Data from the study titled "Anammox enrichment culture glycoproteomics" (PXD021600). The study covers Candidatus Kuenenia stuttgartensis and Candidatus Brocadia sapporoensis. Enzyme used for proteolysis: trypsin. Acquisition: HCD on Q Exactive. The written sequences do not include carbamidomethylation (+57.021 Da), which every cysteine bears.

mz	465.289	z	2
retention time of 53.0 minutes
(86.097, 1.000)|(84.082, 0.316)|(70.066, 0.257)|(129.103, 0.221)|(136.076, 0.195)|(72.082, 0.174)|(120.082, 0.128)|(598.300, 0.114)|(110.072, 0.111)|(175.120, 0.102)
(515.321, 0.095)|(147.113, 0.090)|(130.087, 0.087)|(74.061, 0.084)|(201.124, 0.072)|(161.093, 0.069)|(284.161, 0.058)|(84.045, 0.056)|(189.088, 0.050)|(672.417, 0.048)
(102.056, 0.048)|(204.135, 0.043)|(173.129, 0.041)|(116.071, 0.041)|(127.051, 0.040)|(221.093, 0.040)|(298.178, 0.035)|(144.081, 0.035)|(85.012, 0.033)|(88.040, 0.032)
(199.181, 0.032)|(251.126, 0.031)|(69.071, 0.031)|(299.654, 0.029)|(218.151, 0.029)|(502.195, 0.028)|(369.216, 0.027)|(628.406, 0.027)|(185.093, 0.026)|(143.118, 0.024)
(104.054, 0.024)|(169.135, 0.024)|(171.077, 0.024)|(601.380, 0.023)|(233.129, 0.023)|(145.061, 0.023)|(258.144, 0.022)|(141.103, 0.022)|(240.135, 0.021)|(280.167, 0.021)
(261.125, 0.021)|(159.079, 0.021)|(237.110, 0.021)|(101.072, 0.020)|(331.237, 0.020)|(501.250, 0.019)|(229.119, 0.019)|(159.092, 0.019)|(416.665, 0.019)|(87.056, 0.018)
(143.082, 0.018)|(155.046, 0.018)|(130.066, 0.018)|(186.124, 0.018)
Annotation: 147.113 y1+ +K, 218.151 y2+ +A, 331.237 y3+ +L, 515.321 y5+ +PS, 628.406 y6+ +L, 189.088 b2+ +TS, 129.103 y1-H2O+, 130.087 y1-NH3+, 201.124 y2-NH3+, 171.077 b2-H2O+, 284.161 b3-H2O+, 74.061 a1+, 161.093 a2+, 185.093 int. PS, 280.167 int. LPS-H2O, 298.178 int. LPS, 369.216 int. PSLA, 70.066 Imm-P, 84.082 Imm-K-NH3, 86.097 Imm-L/I
Top hit: TSLLPSLAK - secure, 99%
PTMs: none | Matched intensity: 58% | Cleavages seen: 6 of 8 | Protein: Phenylalanine--tRNA ligase beta subunit (pheT, A0A6G7GQM1) | Location: 438-446 | Order not fixed by the main ion series: T1-S2, P5-S6